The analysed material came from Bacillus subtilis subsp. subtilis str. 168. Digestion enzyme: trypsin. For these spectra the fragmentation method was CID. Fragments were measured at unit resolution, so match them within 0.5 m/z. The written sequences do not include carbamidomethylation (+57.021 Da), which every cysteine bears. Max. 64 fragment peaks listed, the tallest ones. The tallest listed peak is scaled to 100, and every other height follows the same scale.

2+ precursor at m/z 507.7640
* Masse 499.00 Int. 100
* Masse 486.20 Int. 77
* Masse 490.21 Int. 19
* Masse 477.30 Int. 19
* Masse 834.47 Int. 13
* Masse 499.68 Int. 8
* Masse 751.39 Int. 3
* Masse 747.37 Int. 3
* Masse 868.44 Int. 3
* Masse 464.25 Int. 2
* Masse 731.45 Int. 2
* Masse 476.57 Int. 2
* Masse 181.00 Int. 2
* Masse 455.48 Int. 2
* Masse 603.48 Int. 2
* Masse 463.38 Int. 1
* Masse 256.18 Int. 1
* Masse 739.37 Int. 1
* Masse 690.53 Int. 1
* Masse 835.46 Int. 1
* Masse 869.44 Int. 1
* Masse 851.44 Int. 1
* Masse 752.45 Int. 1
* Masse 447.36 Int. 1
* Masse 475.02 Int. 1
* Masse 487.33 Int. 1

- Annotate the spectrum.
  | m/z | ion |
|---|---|
| 490.21 | y4 |
| 747.37 | y7 |
| 834.47 | y8 |
| 868.44 | b8 |
| 499.00 | p-18(2+) |
| 499.68 | p-17(2+) |
| 835.46 | y8 M+1 |
| 869.44 | b8 M+1 |

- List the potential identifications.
  [+43.0058]-HSGSITLEK, 90%

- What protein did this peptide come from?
  Oligopeptide-binding protein OppA (oppA, P24141), residues 225 to 233.

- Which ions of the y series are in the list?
  y4, y7 and y8.